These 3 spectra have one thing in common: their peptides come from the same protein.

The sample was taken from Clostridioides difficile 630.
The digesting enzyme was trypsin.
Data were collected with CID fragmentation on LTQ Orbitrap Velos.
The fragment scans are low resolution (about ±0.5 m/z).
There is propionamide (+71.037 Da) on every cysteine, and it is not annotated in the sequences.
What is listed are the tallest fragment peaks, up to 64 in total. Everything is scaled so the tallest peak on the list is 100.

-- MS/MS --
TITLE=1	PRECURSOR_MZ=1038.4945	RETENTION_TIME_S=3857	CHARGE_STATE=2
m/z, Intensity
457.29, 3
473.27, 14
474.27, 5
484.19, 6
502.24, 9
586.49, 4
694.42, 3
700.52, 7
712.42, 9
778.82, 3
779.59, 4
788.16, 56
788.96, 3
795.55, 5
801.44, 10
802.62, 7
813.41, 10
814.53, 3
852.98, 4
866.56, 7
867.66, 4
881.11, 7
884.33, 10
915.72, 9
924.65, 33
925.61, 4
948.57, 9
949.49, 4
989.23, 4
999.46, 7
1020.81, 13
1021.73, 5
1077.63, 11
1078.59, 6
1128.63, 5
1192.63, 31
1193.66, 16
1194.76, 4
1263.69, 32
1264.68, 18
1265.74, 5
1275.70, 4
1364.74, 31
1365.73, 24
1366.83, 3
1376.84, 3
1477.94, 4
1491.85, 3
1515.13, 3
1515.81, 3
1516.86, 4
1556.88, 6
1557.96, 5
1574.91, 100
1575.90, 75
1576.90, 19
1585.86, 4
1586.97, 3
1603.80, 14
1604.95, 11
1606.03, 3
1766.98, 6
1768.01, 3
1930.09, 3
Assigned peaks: 473.27 is y3+; 586.49 is y4+; 700.52 is y5+; 801.44 is y6+; 948.57 is y7+; 1077.63 is y8+; 1192.63 is y9+; 1263.69 is y10+; 1364.74 is y11+; 1574.91 is y13+; 788.16 is y13++; 881.11 is y15++; 924.65 is y16++; 989.23 is y17++; 502.24 is b5+; 712.42 is b7+; 813.41 is b8+; 884.33 is b9+; 999.46 is b10+; 1128.63 is b11+; 1275.70 is b12+; 1603.80 is b15+; 1766.98 is b16+; 1556.88 is y13-H2O+; 915.72 is y16-H2O++; 484.19 is b5-H2O+; 694.42 is b7-H2O+; 795.55 is b8-H2O+; 866.56 is b9-H2O+; 1585.86 is b15-H2O+; 802.62 is y6+ M+1; 814.53 is b8+ M+1; 867.66 is b9-H2O+ M+1; 949.49 is y7+ M+1; 1078.59 is y8+ M+1; 1193.66 is y9+ M+1; 1264.68 is y10+ M+1; 1365.73 is y11+ M+1; 1557.96 is y13-H2O+ M+1; 1575.90 is y13+ M+1; 1586.97 is b15-H2O+ M+1; 1604.95 is b15+ M+1; 1768.01 is b16+ M+1
Proposed peptide: VESGEPLTADEFTNIYYK, probability 99%

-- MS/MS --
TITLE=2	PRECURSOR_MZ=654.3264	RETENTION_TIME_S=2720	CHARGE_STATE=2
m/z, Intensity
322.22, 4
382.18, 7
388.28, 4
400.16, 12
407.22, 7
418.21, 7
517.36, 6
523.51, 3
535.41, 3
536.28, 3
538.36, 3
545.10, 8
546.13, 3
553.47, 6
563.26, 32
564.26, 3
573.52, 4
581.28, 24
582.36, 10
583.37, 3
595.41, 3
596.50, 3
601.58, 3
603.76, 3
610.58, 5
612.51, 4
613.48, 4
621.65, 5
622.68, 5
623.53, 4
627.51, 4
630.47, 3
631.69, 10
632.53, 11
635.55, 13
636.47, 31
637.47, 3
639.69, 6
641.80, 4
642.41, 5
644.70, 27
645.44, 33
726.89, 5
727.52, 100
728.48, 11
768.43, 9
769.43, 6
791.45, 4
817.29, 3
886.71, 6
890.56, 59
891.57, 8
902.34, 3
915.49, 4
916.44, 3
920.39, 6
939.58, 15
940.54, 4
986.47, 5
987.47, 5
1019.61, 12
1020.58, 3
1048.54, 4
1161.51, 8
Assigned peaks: 388.28 is y3+; 517.36 is y4+; 630.47 is y5+; 727.52 is y6+; 890.56 is y7+; 1019.61 is y8+; 418.21 is b5+; 581.28 is b6+; 791.45 is b8+; 920.39 is b9+; 1048.54 is b10+; 1161.51 is b11+; 612.51 is y5-H2O+; 545.10 is y9-H2O++; 400.16 is b5-H2O+; 563.26 is b6-H2O+; 645.44 is prec-H2O++; 564.26 is b6-H2O+ M+1; 728.48 is y6+ M+1; 891.57 is y7+ M+1
Proposed peptide: SGGSEYPLEQLK, probability 99%

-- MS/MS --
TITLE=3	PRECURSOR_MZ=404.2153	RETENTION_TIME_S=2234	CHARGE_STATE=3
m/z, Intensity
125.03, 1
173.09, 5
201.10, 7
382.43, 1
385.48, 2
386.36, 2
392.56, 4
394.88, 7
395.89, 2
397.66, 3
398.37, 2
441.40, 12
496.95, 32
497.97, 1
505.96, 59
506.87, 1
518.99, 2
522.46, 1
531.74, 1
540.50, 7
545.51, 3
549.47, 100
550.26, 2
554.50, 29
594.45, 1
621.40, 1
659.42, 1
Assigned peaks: 397.66 is y6++; 441.40 is y7++; 505.96 is y8++; 549.47 is y9++; 201.10 is b2+; 545.51 is b5+; 394.88 is b7++; 496.95 is y8-H2O++; 540.50 is y9-H2O++; 173.09 is a2+
Proposed peptide: LSESKENLYK, probability 99%

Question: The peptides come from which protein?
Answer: Oligopeptidase F (CD630_32690, Q180B4).

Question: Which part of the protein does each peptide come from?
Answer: LSESKENLYK (47-56), VESGEPLTADEFTNIYYK (470-487), SGGSEYPLEQLK (553-564).

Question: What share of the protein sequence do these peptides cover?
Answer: That is 40 of 594 residues, so 7%.